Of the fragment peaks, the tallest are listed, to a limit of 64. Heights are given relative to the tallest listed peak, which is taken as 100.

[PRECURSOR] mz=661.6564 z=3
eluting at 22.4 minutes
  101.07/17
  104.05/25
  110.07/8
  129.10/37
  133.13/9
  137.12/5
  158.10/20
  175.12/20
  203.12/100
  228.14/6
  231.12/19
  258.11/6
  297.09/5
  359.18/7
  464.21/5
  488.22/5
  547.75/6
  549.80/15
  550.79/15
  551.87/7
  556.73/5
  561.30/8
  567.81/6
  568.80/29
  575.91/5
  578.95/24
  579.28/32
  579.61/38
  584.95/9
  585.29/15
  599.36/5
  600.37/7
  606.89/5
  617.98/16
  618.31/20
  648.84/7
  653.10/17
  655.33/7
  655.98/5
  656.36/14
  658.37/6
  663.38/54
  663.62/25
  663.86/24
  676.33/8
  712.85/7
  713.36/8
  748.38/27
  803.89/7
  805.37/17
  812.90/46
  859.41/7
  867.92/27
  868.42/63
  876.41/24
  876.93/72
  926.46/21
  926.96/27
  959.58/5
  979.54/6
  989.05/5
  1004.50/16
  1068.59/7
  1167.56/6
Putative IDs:
1. MVQEAEKYKAEDEKQ[Deamidated]R (99%)
Monoisotopic mass: 1981.9415 Da
Error: +3.0 ppm
Interpreted peaks: 101.07 = immonium Q | 104.05 = immonium M | 175.12 = y1 | 203.12 = a2 | 228.14 = internal VQ | 231.12 = b2 | 258.11 = internal QE | 359.18 = b3 | 488.22 = b4 | 561.30 = y4 | 584.95 = y14^3 | 585.29 = y14^3 13C | 617.98 = y15^3 | 618.31 = y15^3 13C | 655.98 = p-NH3^3 | 676.33 = y5 | 712.85 = y11^2 | 713.36 = y11^2 13C | 748.38 = y12^2 | 803.89 = y13-H2O^2 | 805.37 = y6 | 812.90 = y13^2 | 867.92 = y14-H2O^2 | 868.42 = y14-NH3^2 | 876.41 = y7 | 876.93 = y14^2 | 926.46 = y15^2 | 926.96 = y15^2 13C | 1004.50 = y8 | 1167.56 = y9

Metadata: The biological source of the sample is Homo sapiens. Sample details: strain: SH-SY5Y; material: cells; genotype: tetracycline-inducible TrkA expression, induced; treatment: NGF, unstimulated control (SILAC mix); method: Q Exactive, triple SILAC labelling; extract: TrkA interactome pull-down; silac time points: 0, 5, 10 min. Proteolysis was carried out with trypsin. The fragmentation method was HCD.